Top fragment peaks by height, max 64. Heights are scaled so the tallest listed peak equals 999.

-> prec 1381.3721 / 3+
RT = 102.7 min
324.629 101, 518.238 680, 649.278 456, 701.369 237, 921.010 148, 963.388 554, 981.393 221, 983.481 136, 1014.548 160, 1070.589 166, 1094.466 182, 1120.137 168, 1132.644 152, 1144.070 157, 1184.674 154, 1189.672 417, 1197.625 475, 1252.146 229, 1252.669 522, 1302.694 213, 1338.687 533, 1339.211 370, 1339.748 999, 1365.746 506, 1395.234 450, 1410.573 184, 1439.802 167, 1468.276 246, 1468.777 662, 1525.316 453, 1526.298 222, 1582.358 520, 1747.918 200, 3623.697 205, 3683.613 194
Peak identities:
* 518.238 = b4
* 649.278 = b5
* 963.388 = b8-H2O
* 981.393 = b8
* 1094.466 = b9
* 1197.625 = y10
* 1252.146 = y21 2+
* 1302.694 = y22 2+
* 1468.276 = y25 2+
* 1468.777 = y25 2+ 13C
Putative peptide: (carb)-FAQQMC(cam)TALLFLATPELSIIHC(cam)DLKPENILLC(cam)NPK 60%
Observed mass: 4141.094 Da

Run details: Source organism: Homo sapiens. Conditions of this sample: strain: U2OS; treatment: hydroxyurea; time: 2 h; extract: His10-SUMO-2 conjugate purification (denaturing). Protein cleavage by trypsin. The technique used to fragment the peptides was HCD.